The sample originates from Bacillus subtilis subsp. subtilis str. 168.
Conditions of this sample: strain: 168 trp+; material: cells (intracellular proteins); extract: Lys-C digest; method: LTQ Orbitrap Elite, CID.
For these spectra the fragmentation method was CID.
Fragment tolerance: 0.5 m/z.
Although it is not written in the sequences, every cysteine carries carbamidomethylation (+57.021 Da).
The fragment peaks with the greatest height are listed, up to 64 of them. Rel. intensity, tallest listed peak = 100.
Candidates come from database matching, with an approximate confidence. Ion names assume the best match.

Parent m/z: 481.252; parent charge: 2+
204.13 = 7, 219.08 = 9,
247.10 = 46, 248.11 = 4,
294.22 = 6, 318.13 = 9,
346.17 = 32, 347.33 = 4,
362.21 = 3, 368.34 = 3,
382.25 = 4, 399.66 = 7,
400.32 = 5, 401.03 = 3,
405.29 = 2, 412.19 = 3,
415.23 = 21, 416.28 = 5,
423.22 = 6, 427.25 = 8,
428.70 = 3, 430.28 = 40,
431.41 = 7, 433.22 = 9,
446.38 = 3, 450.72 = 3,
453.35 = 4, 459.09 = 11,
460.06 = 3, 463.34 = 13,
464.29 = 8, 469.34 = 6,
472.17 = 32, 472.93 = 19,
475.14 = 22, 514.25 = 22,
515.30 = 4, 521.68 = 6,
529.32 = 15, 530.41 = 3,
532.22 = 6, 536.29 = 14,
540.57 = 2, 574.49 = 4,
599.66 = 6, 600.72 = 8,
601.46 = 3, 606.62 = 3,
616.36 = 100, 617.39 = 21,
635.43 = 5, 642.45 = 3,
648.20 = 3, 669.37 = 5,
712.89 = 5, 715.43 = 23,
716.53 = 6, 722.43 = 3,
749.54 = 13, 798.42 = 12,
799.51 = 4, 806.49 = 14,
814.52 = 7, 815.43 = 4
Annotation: nothing assigned
Likeliest peptide: unidentified
Measured neutral mass: 960.489 Da